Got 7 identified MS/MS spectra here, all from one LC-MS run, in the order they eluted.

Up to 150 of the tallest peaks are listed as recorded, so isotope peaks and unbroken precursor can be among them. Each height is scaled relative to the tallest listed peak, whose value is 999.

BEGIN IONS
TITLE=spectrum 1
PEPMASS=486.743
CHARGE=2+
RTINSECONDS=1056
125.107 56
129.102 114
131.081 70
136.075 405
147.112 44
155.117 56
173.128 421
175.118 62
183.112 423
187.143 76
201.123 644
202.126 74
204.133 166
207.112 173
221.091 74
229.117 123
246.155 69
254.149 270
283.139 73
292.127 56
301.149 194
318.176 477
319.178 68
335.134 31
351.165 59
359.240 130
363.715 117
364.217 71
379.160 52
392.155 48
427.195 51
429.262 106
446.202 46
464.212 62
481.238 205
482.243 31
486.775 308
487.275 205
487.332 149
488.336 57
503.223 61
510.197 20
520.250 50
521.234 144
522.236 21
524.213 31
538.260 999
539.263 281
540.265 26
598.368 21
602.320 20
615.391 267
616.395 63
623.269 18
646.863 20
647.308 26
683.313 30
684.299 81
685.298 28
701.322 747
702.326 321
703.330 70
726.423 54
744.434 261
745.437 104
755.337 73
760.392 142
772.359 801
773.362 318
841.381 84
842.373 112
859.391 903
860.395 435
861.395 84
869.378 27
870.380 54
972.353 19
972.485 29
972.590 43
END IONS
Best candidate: LSAYGYNGK
Probability correct: 0.99
Lower-ranked matches: none
Mods: none
Chemical formula: C44H65N11O14
Monoisotopic mass: 971.4712 Da
Bonds covered: 8 of 8
Fragment annotation:
147.112,y_1
204.133,y_2
318.176,y_3
481.238,y_4
538.260,y_5
701.322,y_6
351.165,y_6 2+
772.359,y_7
859.391,y_8
201.123,b_2
129.102,y_1-H2O
301.149,y_3-NH3
464.212,y_4-NH3
521.234,y_5-NH3
684.299,y_6-NH3
755.337,y_7-NH3
841.381,y_8-H2O
842.373,y_8-NH3
183.112,b_2-H2O
254.149,b_3-H2O
173.128,a_2
221.091,internal YG
292.127,internal AYG
335.134,internal GYN
379.160,internal SAYG
392.155,internal GYNG
136.075,imm. Y
202.126,b_2 isotope
319.178,y_3 isotope
482.243,y_4 isotope
522.236,y_5-NH3 isotope
539.263,y_5 isotope
540.265,y_5 2nd isotope
685.298,y_6-NH3 isotope
702.326,y_6 isotope
703.330,y_6 2nd isotope
773.362,y_7 isotope
860.395,y_8 isotope
861.395,y_8 2nd isotope

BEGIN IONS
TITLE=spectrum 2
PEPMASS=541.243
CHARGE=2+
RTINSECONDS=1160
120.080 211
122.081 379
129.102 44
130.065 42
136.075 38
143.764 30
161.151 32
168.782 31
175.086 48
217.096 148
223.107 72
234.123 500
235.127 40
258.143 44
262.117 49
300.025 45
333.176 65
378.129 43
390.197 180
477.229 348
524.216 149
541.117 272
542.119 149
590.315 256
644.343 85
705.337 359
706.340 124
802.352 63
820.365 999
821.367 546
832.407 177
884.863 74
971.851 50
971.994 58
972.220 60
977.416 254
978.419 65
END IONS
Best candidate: NFDDLSGGEK
Probability correct: 0.99
Lower-ranked matches: none
Mods: none
Chemical formula: C45H68N12O19
Monoisotopic mass: 1080.4724 Da
Bonds covered: 6 of 9
Fragment annotation:
333.176,y_3
390.197,y_4
477.229,y_5
590.315,y_6
705.337,y_7
820.365,y_8
262.117,b_2
129.102,y_1-H2O
258.143,y_2-H2O
802.352,y_8-H2O
234.123,a_2
378.129,internal FDD
120.080,imm. F
235.127,a_2 isotope
706.340,y_7 isotope
821.367,y_8 isotope

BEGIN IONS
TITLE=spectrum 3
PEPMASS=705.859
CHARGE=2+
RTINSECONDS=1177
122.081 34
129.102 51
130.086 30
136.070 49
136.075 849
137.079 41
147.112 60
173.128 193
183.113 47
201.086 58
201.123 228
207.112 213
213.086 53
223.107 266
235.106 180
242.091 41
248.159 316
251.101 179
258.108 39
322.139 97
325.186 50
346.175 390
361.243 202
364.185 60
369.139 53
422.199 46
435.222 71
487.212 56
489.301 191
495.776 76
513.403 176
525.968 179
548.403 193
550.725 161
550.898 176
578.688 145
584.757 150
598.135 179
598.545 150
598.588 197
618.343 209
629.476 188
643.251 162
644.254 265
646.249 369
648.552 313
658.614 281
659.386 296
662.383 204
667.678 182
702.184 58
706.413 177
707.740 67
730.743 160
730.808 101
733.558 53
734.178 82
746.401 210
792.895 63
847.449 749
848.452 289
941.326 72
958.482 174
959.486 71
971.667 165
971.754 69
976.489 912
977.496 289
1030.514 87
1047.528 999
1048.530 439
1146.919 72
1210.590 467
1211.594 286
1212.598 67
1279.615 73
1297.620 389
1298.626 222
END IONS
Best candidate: ISYAETQEQITK
Probability correct: 0.99
Lower-ranked matches: none
Mods: none
Chemical formula: C61H99N15O23
Monoisotopic mass: 1409.7038 Da
Bonds covered: 11 of 11
Fragment annotation:
147.112,y_1
248.159,y_2
361.243,y_3
489.301,y_4
618.343,y_5
746.401,y_6
847.449,y_7
976.489,y_8
1047.528,y_9
1210.590,y_10
1297.620,y_11
201.123,b_2
364.185,b_3
435.222,b_4
129.102,y_1-H2O
130.086,y_1-NH3
958.482,y_8-H2O
1279.615,y_11-H2O
183.113,b_2-H2O
346.175,b_3-H2O
173.128,a_2
201.086,internal AE
207.112,internal YA-CO
223.107,internal SY-CO
235.106,internal YA
251.101,internal SY
258.108,internal QE
322.139,internal SYA
487.212,internal TQEQ
136.075,imm. Y
137.079,imm. Y isotope
848.452,y_7 isotope
959.486,y_8-H2O isotope
977.496,y_8 isotope
1048.530,y_9 isotope
1211.594,y_10 isotope
1212.598,y_10 2nd isotope
1298.626,y_11 isotope

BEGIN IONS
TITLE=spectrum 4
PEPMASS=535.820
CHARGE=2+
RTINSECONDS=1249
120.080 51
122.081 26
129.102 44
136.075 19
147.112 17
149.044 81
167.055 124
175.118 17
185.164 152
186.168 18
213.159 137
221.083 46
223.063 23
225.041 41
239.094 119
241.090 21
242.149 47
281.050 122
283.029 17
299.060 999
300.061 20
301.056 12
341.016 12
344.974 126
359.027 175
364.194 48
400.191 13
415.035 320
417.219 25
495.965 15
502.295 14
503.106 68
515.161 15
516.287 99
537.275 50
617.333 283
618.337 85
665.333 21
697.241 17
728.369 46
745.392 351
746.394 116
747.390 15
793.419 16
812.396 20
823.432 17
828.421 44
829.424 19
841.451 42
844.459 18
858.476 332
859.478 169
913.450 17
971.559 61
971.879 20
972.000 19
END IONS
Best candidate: VLLQTVQNR
Probability correct: 0.99
Lower-ranked matches: none
Mods: none
Chemical formula: C46H83N15O14
Monoisotopic mass: 1069.6244 Da
Bonds covered: 7 of 8
Fragment annotation:
175.118,y_1
417.219,y_3
516.287,y_4
617.333,y_5
745.392,y_6
858.476,y_7
971.559,y_8
213.159,b_2
400.191,y_3-NH3
728.369,y_6-NH3
364.194,y_6-H2O 2+
841.451,y_7-NH3
185.164,a_2
186.168,a_2 isotope
618.337,y_5 isotope
746.394,y_6 isotope
859.478,y_7 isotope

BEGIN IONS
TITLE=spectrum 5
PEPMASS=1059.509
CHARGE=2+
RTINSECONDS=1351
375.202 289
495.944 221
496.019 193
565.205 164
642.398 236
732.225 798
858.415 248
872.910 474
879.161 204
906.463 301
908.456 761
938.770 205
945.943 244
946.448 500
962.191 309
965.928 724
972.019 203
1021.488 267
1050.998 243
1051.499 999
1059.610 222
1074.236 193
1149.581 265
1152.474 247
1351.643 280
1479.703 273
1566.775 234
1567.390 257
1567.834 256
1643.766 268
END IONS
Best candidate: NLFTYQSDKDSQSQISTR
Probability correct: 0.90
Lower-ranked matches: none
Mods: none
Chemical formula: C89H140N26O34
Monoisotopic mass: 2117.0025 Da
Bonds covered: 7 of 17
Fragment annotation:
906.463,y_8
1021.488,y_9
1149.581,y_10
1351.643,y_12
1479.703,y_13
945.943,y_16 2+
375.202,b_3
1050.998,precursor-NH3 2+
946.448,y_16 2+ isotope

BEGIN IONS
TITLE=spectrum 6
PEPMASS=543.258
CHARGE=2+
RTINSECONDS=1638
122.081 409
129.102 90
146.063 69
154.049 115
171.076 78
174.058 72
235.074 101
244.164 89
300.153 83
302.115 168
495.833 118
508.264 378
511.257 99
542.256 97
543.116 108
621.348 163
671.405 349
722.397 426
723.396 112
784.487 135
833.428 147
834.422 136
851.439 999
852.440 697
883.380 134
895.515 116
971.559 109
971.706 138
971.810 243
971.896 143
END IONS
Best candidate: SM[Oxidation]ETIFWR
Probability correct: 0.99
Lower-ranked matches: none
Mods: oxidation on M2
Chemical formula: C49H72N12O14S
Monoisotopic mass: 1084.5012 Da
Bonds covered: 4 of 7
Fragment annotation:
508.264,y_3
621.348,y_4
722.397,y_5
851.439,y_6
235.074,b_2
833.428,y_6-H2O
171.076,b_2-CH4SO
511.257,precursor-CH4SO 2+
723.396,y_5 isotope
852.440,y_6 isotope

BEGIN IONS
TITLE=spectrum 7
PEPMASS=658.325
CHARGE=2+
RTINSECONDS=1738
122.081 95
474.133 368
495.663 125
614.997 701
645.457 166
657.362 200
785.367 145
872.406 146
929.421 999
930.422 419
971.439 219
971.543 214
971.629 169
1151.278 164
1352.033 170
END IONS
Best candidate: VSSIGSFWYNR
Probability correct: 0.90
Lower-ranked matches: none
Mods: none
Chemical formula: C61H86N16O17
Monoisotopic mass: 1314.6357 Da
Bonds covered: 3 of 10
Fragment annotation:
785.367,y_5
872.406,y_6
929.421,y_7
930.422,y_7 isotope

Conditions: This sample is of Spironucleus salmonicida origin. The study looks at the endocytic system of Giardia lamblia and related metamonads, including clathrin heavy chain (CHC) and light chain across lineages. For Spironucleus salmonicida, HA-tagged CHC interactors were identified by native (non-cross-linked) co-immunoprecipitation, with co-IPs from non-transgenic wild-type parasites as controls. Sample conditions: extract: native anti-HA co-immunoprecipitation eluate. Cleavage enzyme: trypsin. What were the spectra measured on? Orbitrap Fusion Lumos.